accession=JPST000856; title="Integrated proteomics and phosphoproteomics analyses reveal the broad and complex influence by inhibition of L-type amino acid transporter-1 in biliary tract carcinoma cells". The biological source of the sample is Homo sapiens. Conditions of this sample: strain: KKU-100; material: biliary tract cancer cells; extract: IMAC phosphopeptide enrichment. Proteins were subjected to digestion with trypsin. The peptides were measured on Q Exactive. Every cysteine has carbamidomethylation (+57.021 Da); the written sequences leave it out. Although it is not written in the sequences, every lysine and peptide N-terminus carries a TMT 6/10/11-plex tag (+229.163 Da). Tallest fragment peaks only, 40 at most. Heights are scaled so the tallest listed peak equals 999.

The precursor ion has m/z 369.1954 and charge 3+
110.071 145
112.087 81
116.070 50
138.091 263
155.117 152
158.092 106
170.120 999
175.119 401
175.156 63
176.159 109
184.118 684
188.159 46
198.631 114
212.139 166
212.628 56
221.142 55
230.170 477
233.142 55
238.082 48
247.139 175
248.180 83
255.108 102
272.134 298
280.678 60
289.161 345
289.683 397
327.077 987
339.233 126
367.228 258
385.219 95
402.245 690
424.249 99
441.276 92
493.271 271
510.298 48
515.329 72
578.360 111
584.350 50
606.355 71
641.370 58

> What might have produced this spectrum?
HGS(ph)ILNR (prob. 99%)

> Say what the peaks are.
ion	m/z
y3+	402.25
b1++	184.12
tag ion	230.17
y1+	175.12
y2+	289.16
y2-NH3+	272.13
b3-H3PO4+	493.27
b1+	367.23
b3-H3PO4++	247.14
imm(H)	110.07
a1+	339.23
y1-NH3+	158.09
b2+	424.25
y3-NH3+	385.22
imm(R-NH3)	112.09
y4+	515.33
b4-H3PO4+	606.36
y6-H3PO4+	641.37
b2++	212.63
y5-H3PO4+	584.35

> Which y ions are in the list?
y1, y2, y3 and y4.